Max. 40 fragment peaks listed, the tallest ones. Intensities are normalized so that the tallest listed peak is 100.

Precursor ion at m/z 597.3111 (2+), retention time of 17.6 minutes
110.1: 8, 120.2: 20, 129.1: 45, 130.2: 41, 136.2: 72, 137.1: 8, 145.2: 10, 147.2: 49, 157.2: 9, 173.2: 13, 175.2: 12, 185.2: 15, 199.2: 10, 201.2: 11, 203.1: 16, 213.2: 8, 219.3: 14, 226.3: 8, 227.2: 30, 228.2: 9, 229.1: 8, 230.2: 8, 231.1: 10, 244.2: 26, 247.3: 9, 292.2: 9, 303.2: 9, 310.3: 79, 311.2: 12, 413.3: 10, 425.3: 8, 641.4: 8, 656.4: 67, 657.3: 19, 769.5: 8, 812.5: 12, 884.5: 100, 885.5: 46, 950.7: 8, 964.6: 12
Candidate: SRPSLDIDYK, probability 99%
Modifications: none | Share of listed intensity explained: 66% | Cleavages seen: 5 of 9 | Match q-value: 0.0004 | Observed mass: 1192.608 Da | Residues the ladder does not order: S1-R2, P3-D6
Peak identities: 129.1 = y1-H2O; 136.2 = imm Y; 147.2 = y1; 226.3 = b2-H2O; 227.2 = b2-NH3; 244.2 = b2; 292.2 = y2-H2O; 310.3 = y2; 425.3 = y3; 656.4 = b6; 657.3 = b6 13C; 769.5 = b7; 884.5 = b8; 885.5 = b8 13C; 950.7 = y8

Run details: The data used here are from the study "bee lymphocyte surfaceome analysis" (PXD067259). Sample organism: Apis mellifera. The study maps the cell surface proteome (surfaceome) of honey bee hemocytes to catalogue proteins that mediate immune cell interactions. Hemocytes were shaved with trypsin to release surface peptides, which were analysed by shotgun proteomics alongside transcriptomics. Conditions of this sample: material: hemocytes; extract: cell-surface tryptic shaving peptides. The digest was prepared with trypsin. Spectra from Orbitrap Exploris 240, fragmentation method HCD. The fragment scans are low resolution (about ±0.5 m/z).